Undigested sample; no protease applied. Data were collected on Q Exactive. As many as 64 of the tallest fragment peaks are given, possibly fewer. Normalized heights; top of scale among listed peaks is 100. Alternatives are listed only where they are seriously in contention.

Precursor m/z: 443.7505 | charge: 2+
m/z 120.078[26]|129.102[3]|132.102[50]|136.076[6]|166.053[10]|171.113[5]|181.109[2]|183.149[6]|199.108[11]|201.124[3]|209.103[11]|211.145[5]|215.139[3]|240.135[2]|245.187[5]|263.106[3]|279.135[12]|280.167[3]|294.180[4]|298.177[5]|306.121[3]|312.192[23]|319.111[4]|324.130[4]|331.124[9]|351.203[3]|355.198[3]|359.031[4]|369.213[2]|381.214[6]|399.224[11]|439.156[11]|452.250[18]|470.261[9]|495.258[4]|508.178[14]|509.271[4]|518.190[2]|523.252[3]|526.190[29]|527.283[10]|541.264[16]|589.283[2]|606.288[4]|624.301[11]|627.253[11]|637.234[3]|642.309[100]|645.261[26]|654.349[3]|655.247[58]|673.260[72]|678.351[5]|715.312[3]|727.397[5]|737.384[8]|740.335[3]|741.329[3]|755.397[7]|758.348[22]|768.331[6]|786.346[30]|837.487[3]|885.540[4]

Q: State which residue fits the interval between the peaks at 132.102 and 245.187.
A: Peak-to-peak difference 113.085; matches leucine or isoleucine (L/I), residue mass 113.084.

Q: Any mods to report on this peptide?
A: None.

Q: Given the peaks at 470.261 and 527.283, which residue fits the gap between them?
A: The residue matching the gap of 57.022 is glycine (G), residue mass 57.021.

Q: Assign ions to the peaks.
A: 132.10: y_1 | 245.19: y_2 | 199.11: b_2 | 312.19: b_3 | 399.22: b_4 | 470.26: b_5 | 527.28: b_6 | 642.31: b_7 | 755.40: b_8 | 294.18: b_3-H2O | 381.21: b_4-H2O | 452.25: b_5-H2O | 509.27: b_6-H2O | 624.30: b_7-H2O | 737.38: b_8-H2O | 171.11: a_2 | 727.40: a_8 | 280.17: internal-PIS-H2O | 298.18: internal-PIS | 331.12: internal-SAGD | 369.21: internal-PISA | 541.26: internal-PISAGD

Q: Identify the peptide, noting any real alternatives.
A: TPISAGDLL
Match confidence: 98%
Lower-ranked matches: n/a

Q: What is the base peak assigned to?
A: The annotation at m/z 642.309 is b_7, which stands for the first 7 residues (TPISAGD), charge 1+.

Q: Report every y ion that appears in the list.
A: y1 and y2.

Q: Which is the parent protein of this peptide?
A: THO complex subunit 5 (THOC5, Q13769), residues 387 to 395.

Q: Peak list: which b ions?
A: b2, b3, b4, b5, b6, b7 and b8.